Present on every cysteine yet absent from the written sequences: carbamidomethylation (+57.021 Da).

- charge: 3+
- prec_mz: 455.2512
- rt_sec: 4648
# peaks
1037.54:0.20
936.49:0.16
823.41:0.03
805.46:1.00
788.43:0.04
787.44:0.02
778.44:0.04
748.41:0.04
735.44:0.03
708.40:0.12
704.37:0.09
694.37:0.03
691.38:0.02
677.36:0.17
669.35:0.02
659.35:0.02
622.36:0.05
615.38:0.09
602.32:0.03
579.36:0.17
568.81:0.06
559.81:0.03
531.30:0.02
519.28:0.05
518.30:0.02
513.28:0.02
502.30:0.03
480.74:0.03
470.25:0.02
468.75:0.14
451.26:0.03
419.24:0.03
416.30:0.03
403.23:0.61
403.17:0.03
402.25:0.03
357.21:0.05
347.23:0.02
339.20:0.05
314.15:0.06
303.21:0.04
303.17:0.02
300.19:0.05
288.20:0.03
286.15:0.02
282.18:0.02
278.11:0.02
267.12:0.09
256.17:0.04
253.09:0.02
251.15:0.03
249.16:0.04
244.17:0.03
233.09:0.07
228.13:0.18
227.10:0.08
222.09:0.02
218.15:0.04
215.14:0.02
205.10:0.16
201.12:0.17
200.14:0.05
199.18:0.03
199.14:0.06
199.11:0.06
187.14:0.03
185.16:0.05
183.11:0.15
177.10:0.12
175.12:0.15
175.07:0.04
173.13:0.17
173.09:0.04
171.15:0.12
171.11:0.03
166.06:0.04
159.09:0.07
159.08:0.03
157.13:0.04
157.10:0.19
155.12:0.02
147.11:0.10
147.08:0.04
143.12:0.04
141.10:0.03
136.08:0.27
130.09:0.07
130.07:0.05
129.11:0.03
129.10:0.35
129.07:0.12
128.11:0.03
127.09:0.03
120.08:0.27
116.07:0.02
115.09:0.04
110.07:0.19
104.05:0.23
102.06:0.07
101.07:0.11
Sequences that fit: {"AGVVTMPEYLRK": "almost certain"}
Mass error: -0.9 ppm; Cleavages seen: 9 of 11; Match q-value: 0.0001; Measured neutral mass: 1362.732 Da
Ion assignments: a2 101.07, E immonium 102.06, M immonium 104.05, b2 129.07, y1-18 129.10, R immonium 129.11, y1-17 130.09, Y immonium 136.08, y1 147.11, internal GV 157.10, internal VV-28 171.15, internal VT-28 173.13, internal VT-18 183.11, internal PE-28 199.11, internal VV 199.14, a3 200.14, internal VT 201.12, internal TM-28 205.10, internal PE 227.10, b3 228.13, internal TM 233.09, internal GVV 256.17, internal VVT-18 282.18, internal VVT 300.19, internal GVVT 357.21, y6^2 403.23, y3 416.30, y7^2 468.75, y9-18^2 559.81, y9^2 568.81, y4 579.36, internal PEYLR 659.35, y5-17 691.38, y5 708.40, y6-18 787.44, y6-17 788.43, y6 805.46, y7 936.49, y8 1037.54

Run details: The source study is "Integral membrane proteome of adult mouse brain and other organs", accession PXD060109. The sample under study is from Mus musculus. Conditions of this sample: genotype: wild type; material: intestine; extract: integral membrane fraction (carbonate-extracted); time: adult. The protease here was trypsin.